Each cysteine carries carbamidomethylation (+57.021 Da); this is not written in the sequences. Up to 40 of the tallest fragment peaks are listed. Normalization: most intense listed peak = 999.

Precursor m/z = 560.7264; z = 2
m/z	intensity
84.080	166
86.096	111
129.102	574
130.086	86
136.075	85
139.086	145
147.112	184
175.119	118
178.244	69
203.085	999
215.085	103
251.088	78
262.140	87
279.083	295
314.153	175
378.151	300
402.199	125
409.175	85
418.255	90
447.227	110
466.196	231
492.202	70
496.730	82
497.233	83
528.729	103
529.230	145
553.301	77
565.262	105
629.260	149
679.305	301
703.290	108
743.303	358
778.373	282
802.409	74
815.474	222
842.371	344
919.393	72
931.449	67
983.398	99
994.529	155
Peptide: M(ox)MVNYGM(ox)DK (confidence 70%) or MM(ox)VNYGM(ox)DK (confidence 25%)
Explained peaks, assuming the first:
y1-18 129.102
y6 743.303
y7 842.371
y6-64 679.305
b3 378.151
b2 279.083
y7-64 778.373
y4 466.196
y1 147.112
b3-64 314.153
Imm-K-17 84.080
y5 629.260
y4-64 402.199
y5-64 565.262
b2-64 215.085
precursor-64(2+) 528.729
y2 262.140
y1-17 130.086
y3 409.175
Imm-Y 136.075
a2 251.088

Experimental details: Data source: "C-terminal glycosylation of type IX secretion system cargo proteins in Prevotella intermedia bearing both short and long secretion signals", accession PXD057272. The biological source of the sample is Prevotella intermedia ATCC 25611 = DSM 20706. Recorded for this sample: strain: ATCC 25611; medium: brain-heart infusion and tryptic soy broth with hemin, vitamin K and cysteine; time: 24 h growth. Digestion of the proteins employed trypsin. MS instrument: Orbitrap Fusion Lumos.